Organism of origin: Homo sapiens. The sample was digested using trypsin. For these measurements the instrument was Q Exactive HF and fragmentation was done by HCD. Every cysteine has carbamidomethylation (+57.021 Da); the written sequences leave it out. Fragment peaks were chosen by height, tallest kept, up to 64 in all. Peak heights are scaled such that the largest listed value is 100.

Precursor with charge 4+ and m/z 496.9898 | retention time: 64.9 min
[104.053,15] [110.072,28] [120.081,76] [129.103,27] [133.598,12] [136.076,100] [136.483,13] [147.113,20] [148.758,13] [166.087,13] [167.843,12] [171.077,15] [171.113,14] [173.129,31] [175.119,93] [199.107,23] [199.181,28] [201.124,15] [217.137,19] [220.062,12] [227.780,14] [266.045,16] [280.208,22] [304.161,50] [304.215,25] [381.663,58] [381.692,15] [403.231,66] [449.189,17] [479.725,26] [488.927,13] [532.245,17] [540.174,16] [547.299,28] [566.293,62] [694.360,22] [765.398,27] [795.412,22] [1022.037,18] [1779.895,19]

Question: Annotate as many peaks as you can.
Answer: {"175.119": "y1 +R", "304.161": "y2 +E", "403.231": "y3 +V", "566.293": "y4 +Y", "694.360": "y5 +Q", "449.189": "b4", "381.663": "b7++ +PTD", "532.245": "b10++ +ITS", "479.725": "b9-H2O++", "171.113": "internal PT-CO", "173.129": "internal SL-CO", "199.107": "internal PT", "201.124": "internal SL", "110.072": "imm. H", "136.076": "imm. Y"}

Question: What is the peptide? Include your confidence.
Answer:
  SSHHPTDITSLDQYVER, probability 0.99

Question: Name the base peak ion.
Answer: The signal at m/z 136.076 corresponds to imm. Y, namely the immonium ion of tyrosine.